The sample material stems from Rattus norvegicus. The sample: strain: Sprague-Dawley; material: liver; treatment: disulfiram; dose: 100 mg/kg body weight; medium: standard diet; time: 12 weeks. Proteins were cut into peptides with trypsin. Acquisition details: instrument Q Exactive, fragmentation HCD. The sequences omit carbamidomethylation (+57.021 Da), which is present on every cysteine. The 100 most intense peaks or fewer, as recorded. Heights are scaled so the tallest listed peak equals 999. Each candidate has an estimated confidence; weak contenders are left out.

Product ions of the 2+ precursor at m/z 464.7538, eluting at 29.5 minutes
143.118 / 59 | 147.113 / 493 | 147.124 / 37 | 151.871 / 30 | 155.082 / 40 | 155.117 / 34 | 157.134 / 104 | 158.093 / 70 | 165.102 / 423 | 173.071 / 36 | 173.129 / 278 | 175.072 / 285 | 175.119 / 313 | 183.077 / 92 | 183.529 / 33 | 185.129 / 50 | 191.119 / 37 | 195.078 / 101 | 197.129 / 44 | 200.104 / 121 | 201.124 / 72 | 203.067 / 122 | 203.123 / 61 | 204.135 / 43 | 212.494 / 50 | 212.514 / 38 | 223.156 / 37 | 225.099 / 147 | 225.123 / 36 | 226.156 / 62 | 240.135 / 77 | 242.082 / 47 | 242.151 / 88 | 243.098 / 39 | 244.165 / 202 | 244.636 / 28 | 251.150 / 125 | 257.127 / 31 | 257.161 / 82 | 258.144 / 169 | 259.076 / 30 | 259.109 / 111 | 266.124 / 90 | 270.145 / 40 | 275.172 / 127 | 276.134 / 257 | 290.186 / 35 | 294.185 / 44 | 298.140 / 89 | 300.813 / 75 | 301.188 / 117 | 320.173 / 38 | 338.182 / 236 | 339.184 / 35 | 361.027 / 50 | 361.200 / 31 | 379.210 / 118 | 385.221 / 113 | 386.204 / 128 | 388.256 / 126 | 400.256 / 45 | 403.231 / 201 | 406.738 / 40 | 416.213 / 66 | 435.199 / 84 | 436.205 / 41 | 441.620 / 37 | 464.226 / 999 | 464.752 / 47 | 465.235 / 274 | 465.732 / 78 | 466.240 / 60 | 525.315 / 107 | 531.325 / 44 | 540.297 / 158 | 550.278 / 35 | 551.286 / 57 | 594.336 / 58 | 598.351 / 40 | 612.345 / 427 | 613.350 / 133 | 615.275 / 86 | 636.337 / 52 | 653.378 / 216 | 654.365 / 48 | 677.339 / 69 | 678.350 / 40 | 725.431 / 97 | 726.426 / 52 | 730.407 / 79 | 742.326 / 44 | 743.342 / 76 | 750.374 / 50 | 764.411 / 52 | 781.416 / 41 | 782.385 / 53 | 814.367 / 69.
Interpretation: FQIHQQK
Assignment confidence: 99%
Mods: none; Molecular formula: C42H65N13O11; Precursor mass error: +0.4 ppm; Bond coverage: 6 of 6; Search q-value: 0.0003
Assigned peaks:
- y1, 147.11
- y2-H2O, 257.16
- y2-NH3, 258.14
- b2-NH3, 259.11
- y2, 275.17
- b2, 276.13
- internal QIH, 379.21
- y3-H2O, 385.22
- y3-NH3, 386.20
- y3, 403.23
- prec^2, 464.75
- y4, 540.30
- b5-H2O, 636.34
- y5, 653.38
- y6-NH3, 764.41
- y6, 781.42
- b6, 782.39